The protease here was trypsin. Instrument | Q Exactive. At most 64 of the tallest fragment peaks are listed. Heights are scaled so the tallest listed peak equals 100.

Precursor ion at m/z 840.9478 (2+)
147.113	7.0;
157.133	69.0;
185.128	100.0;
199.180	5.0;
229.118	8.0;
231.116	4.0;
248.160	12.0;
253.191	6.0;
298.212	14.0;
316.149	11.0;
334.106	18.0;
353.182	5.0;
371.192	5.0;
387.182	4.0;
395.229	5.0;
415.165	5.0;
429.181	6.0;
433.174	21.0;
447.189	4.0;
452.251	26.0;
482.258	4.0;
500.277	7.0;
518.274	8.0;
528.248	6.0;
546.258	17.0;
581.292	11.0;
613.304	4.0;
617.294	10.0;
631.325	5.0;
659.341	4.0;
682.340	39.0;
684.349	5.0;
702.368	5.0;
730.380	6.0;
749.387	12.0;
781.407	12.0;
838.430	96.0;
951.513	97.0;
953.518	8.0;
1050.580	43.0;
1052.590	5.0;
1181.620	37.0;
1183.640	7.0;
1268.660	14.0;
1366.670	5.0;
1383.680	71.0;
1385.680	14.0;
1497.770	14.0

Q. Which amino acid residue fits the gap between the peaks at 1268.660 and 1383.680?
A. Spacing 115.020 -> asparagine (N) with deamidation, residue mass 115.027.

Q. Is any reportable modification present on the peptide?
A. Yes (deamidation on N4).

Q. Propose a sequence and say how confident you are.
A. ALLN(+0.98)SMVIGVTEGFTK
Estimated probability: 99%
Close rivals: none

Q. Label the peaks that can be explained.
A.
147.113 → y1
157.133 → a2
185.128 → b2
229.118 → internal LN(+0.98)
231.116 → internal MV
248.160 → y2
298.212 → b3
316.149 → internal LN(+0.98)S
334.106 → internal N(+0.98)SM
395.229 → y3
433.174 → internal N(+0.98)SMV
447.189 → internal LN(+0.98)SM
452.251 → y4
482.258 → b5-H2O
581.292 → y5
613.304 → b6-H2O
682.340 → y6
730.380 → b7
781.407 → y7
838.430 → y8
951.513 → y9
1050.580 → y10
1181.620 → y11
1268.660 → y12
1383.680 → y13

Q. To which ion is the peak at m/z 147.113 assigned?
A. The ion y1 accounts for m/z 147.113: the last residue (K), charge 1+.

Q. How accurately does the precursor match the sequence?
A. Since the calculated m/z is 840.9475, the error works out to +0.4 ppm.

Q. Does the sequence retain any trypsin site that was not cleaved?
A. None were missed.

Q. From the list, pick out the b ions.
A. b2, b3 and b7.